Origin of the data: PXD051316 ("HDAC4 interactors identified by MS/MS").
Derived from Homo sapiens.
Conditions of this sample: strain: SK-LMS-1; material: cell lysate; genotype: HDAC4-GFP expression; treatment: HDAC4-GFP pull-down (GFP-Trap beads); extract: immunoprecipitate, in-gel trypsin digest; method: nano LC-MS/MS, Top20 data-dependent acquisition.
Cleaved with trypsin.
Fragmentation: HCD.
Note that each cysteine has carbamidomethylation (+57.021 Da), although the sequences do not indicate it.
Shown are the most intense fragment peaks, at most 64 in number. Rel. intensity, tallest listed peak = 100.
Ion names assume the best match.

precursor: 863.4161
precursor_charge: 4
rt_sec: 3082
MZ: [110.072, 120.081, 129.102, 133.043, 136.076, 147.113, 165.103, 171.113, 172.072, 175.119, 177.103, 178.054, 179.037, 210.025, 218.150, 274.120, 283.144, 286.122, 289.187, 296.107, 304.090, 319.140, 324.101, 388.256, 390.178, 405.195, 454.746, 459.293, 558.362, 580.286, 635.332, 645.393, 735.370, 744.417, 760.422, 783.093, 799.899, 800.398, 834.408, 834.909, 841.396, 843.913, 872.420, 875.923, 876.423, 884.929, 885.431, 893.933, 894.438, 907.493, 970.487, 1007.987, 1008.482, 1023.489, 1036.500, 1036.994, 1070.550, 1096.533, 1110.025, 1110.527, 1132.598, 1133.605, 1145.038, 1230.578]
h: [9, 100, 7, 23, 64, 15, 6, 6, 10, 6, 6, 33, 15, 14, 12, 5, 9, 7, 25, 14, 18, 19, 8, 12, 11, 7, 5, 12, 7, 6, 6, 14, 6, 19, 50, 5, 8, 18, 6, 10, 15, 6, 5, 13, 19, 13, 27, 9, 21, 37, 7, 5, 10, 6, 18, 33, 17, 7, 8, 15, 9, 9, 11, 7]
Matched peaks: 120.08 is imm F, 136.08 is imm Y, 760.42 is y(8), 907.49 is y(9), 1036.99 is b(20)++ 13C, 885.43 is b(17)-NH3++, 289.19 is y(3), 133.04 is imm C(cam), 894.44 is b(17)++ 13C, 319.14 is b(3), 744.42 is b(7), 1036.50 is b(20)++, 800.40 is b(15)++ 13C, 1070.55 is y(10), 1110.53 is b(21)++ 13C, 147.11 is y(1), 296.11 is int(CY-CO), 645.39 is y(7), 884.93 is b(17)-H2O++, 459.29 is y(5), 218.15 is y(2), 388.26 is y(4), 390.18 is b(4), 172.07 is b(2), 1008.48 is b(19)++ 13C, 834.91 is b(16)-NH3++, 893.93 is b(17)++, 1133.61 is b(11) 13C, 1132.60 is b(11), 110.07 is imm H, 324.10 is int(CY), 1110.03 is b(21)++, 799.90 is b(15)++, 286.12 is int(PMG), 558.36 is y(6), 1230.58 is y(11), 129.10 is y(1)-H2O, 635.33 is b(12)++, 834.41 is b(16)-H2O++, 735.37 is b(14)++, 171.11 is int(AV), 1007.99 is b(19)++
Peptide matches:
1) NGFAVVRPPGHHAEESTPMGFCYFN(deam)SVAVAAK with an M+2 precursor [0.90]
Modifications: deamidation on N25 | Elemental formula: C154H226N42O45S2 | Monoisotopic mass: 3447.6129 Da | Intensity explained: 77% | Cleavages seen: 22 of 31 | From protein: Histone deacetylase 4 (HDAC4, P56524) | Residues: 792-823 | Protein's organism: Homo sapiens